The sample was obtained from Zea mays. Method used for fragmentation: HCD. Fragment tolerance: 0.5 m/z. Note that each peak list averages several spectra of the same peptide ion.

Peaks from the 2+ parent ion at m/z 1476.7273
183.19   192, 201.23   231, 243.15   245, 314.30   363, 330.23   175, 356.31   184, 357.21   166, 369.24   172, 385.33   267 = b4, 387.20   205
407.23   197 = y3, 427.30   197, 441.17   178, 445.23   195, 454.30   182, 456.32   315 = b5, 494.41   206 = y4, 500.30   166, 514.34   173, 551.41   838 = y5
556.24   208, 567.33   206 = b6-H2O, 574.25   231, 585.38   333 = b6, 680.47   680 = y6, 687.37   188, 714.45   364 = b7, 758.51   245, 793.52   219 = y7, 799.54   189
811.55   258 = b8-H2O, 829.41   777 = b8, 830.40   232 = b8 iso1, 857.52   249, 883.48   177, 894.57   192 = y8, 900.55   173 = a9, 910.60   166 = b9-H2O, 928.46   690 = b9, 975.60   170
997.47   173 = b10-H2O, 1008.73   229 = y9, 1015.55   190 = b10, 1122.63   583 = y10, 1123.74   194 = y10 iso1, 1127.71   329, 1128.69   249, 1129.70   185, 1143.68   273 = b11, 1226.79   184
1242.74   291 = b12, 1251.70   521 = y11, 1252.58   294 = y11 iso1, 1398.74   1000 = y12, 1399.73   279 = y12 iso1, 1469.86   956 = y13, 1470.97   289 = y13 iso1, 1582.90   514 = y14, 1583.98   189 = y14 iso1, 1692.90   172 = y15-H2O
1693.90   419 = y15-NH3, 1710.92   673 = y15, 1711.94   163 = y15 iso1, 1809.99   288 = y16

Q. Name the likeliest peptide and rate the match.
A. AALEAEEDVSQVQLAFENNTLEGSFIK - almost certain

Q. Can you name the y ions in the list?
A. y3, y4, y5, y6, y7, y8, y9, y10, y11, y12, y13, y14, y15 and y16.